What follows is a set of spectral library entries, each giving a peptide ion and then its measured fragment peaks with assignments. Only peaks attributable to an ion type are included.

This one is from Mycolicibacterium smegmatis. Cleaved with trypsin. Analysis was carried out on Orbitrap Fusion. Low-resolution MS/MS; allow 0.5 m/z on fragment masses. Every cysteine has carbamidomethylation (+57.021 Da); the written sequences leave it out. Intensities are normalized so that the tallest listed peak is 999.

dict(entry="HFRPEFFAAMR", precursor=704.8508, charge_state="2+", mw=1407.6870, mzs=[157.0, 175.1, 257.1, 285.2, 288.2, 289.1, 298.1, 441.1, 552.4, 636.2, 667.3, 742.3, 968.5, 969.5, 1107.6, 1254.6], intensities=[213, 999, 402, 460, 154, 212, 177, 306, 239, 399, 201, 214, 935, 306, 189, 170], annotation=["y1-H2O", "y1", "a2", "b2", "y2-H2O", "y2-NH3", "y5++", "b3", "b9++", "y10++", "b5", "y6", "y8", "y8 iso1", "y9-NH3", "y10-NH3"])
Match confidence: firm

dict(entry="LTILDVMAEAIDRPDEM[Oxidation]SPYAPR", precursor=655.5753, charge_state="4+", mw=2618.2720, mzs=[157.1, 175.1, 187.2, 197.1, 215.1, 272.2, 302.3, 310.3, 326.2, 328.2, 506.3, 556.3, 603.4, 604.3, 690.4, 725.5, 782.1, 817.6, 882.0, 917.6], intensities=[296, 394, 999, 321, 706, 490, 375, 459, 169, 441, 373, 230, 972, 327, 352, 302, 483, 562, 208, 292], annotation=["y1-H2O", "y1", "a2", "b2-H2O", "b2", "y2", "y5++", "b3-H2O", "y3-NH3", "b3", "y4", "b5", "y5", "y5 iso1", "y6", "y12++", "y13++", "y14++", "y15++", "y16++"])
Match confidence: firm